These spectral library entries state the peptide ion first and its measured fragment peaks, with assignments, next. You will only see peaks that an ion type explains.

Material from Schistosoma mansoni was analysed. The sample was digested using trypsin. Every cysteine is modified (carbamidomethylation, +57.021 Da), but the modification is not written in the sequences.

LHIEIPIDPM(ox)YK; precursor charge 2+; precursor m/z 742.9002
110.071,62 = immonium H
129.102,87 = y1-H2O
130.086,29 = y1-NH3
136.076,100 = immonium Y
147.113,35 = y1
223.155,21 = a2
251.150,86 = b2
310.177,12 = y2
326.172,16 = internal-PID
364.234,23 = b3
490.266,46 = y4-CH4SO
493.278,24 = b4
554.263,40 = y4
815.432,16 = y7-CH4SO
879.433,9 = y7
1170.648,12 = y10-CH4SO
How sure: good, 90%

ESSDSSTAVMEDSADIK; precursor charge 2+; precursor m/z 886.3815
129.102,12 = y1-H2O
130.086,6 = y1-NH3
147.113,11 = y1
157.061,10 = internal-SS-H2O
175.072,5 = internal-SS
189.087,7 = a2
199.072,18 = b2-H2O
203.067,18 = internal-SD
217.082,10 = b2
260.197,21 = y2
272.088,14 = internal-SSD-H2O
274.104,7 = internal-DSA
286.104,6 = b3-H2O
290.099,14 = internal-SSD
375.224,7 = y3
376.119,5 = internal-MED
389.130,5 = internal-DSAD
401.130,11 = b4-H2O
446.262,8 = y4
488.163,32 = b5-H2O
533.294,36 = y5
648.322,11 = y6
777.362,30 = y7
908.406,100 = y8
1007.475,70 = y9
1078.511,52 = y10
1179.562,30 = y11
1266.580,23 = y12
1353.634,14 = y13
How sure: firm, 99%